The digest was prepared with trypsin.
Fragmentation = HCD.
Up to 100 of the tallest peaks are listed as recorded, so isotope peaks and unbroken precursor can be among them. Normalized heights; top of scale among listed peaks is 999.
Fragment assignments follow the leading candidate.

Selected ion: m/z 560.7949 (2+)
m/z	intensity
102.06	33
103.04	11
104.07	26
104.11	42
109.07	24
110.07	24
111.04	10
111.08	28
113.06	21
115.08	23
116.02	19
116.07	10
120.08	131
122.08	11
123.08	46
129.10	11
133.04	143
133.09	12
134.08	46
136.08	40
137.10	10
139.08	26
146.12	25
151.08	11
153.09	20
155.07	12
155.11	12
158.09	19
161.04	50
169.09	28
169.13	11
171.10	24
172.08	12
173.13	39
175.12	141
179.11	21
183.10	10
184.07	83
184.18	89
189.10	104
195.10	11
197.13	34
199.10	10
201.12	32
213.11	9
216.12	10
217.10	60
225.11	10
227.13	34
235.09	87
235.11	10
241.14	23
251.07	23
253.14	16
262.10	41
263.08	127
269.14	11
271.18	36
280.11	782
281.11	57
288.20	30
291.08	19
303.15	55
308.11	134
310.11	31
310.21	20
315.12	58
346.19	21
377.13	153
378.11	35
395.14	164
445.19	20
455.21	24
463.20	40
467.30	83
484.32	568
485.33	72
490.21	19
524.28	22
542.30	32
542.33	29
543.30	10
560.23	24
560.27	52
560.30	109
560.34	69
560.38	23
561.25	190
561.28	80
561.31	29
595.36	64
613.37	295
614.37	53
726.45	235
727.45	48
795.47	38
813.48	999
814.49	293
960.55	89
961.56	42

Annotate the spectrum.
m/z 175.12: y1
m/z 288.20: y2
m/z 484.32: y4
m/z 613.37: y5
m/z 726.45: y6
m/z 813.48: y7
m/z 960.55: y8
m/z 308.11: b2
m/z 395.14: b3
m/z 158.09: y1-NH3
m/z 271.18: y2-NH3
m/z 467.30: y4-NH3
m/z 595.36: y5-H2O
m/z 795.47: y7-H2O
m/z 377.13: b3-H2O
m/z 490.21: b4-H2O
m/z 133.04: a1
m/z 280.11: a2
m/z 169.13: int(PV-CO)
m/z 173.13: int(SI-CO)
m/z 197.13: int(PV)
m/z 201.12: int(SI)
m/z 217.10: int(FS-H2O)
m/z 235.11: int(FS)
m/z 310.21: int(PVL)
m/z 102.06: immonium E
m/z 120.08: immonium F
m/z 281.11: a2 iso1
m/z 485.33: y4 iso1
m/z 614.37: y5 iso1
m/z 727.45: y6 iso1
m/z 814.49: y7 iso1
m/z 961.56: y8 iso1

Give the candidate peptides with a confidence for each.
C(cam)FSIEPVLR
Est. probability: 0.99

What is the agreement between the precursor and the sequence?
Referenced to the computed m/z of 560.7946, the error is +0.5 ppm.